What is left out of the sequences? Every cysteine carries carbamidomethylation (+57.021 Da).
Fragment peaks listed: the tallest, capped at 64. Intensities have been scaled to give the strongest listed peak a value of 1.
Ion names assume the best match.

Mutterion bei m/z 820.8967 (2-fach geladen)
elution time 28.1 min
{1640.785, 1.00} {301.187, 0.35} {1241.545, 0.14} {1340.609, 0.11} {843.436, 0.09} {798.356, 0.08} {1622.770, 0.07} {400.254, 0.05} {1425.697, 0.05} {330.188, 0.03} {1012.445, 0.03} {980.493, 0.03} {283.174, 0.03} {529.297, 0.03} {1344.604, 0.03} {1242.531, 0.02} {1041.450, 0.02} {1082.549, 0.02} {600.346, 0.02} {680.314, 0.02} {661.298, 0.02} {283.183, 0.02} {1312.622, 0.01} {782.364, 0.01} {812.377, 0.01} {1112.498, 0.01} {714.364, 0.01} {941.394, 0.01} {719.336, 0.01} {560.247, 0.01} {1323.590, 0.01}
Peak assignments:
301.19: y3 +PGK
400.25: y4 +V
529.30: y5 +E
600.35: y6 +A
843.44: y8 +GW
980.49: y9 +H
1312.62: y12 +ACT
1425.70: y13 +L
560.25: b5
661.30: b6 +T
798.36: b7 +H
1041.45: b9 +GW
1112.50: b10 +A
1241.55: b11 +E
1340.61: b12 +V
719.34: b13++ +P
283.17: y3-H2O
1323.59: b12-NH3
812.38: precursor-NH3++
1640.79: precursor
Sequences that fit:
1. NTLACTHGWAEVPGK 99%
Modified residues: only the fixed ones | Chemical formula: C71H109N21O22S | Error: +0.7 ppm | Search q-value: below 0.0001 | Protein match: Succinate dehydrogenase iron-sulfur subunit (CCNA_03641, A0A0H3CC40) | Protein positions: 96-110 | Precursor neutral mass: 1639.779 Da | Order not shown by the fragments: N1-T2, A4-C5, G8-W9, G14-K15

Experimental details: Species of origin: Caulobacter vibrioides NA1000. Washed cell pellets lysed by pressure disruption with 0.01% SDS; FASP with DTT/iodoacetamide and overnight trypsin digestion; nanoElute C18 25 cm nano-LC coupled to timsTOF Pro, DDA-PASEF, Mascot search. Recorded for this sample: strain: NA1000; material: whole cells. The protein sample was treated with trypsin for digestion. The experiment used timsTOF Pro as its mass spectrometer.